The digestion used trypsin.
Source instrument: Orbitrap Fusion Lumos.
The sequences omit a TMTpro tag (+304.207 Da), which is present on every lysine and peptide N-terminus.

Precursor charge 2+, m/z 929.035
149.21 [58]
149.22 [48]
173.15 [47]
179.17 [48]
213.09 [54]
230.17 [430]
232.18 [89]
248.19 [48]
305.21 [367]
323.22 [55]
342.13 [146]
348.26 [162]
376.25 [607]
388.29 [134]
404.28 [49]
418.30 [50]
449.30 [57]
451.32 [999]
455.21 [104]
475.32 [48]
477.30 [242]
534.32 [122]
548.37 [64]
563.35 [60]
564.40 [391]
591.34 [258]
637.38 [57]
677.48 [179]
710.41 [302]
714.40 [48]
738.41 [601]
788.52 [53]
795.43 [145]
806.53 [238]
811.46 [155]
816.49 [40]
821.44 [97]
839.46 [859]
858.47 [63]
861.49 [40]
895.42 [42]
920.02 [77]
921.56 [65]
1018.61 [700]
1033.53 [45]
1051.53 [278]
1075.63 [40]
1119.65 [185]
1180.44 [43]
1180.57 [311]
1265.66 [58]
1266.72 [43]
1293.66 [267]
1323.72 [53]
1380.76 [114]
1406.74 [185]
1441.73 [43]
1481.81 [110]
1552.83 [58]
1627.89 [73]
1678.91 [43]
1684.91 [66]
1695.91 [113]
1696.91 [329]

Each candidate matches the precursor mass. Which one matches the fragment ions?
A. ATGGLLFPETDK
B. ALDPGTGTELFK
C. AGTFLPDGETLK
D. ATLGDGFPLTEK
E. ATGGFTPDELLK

E - ATGGFTPDELLK.

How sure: high
Peak identities: 213.09 = int. PD, 305.21 = tag ion, 342.13 = int. PDE, 348.26 = a1, 376.25 = b1, 449.30 = a2, 451.32 = y1, 455.21 = int. PDEL, 477.30 = b2, 534.32 = b3, 563.35 = a4, 564.40 = y2, 591.34 = b4, 677.48 = y3, 710.41 = a5, 738.41 = b5, 788.52 = y4-H2O, 806.53 = y4, 811.46 = a6, 821.44 = b6-H2O, 839.46 = b6, 920.02 = precursor-H2O(2+), 921.56 = y5, 1018.61 = y6, 1033.53 = b8-H2O, 1051.53 = b8, 1119.65 = y7, 1180.57 = b9, 1266.72 = y8, 1293.66 = b10, 1380.76 = y10, 1406.74 = b11, 1481.81 = y11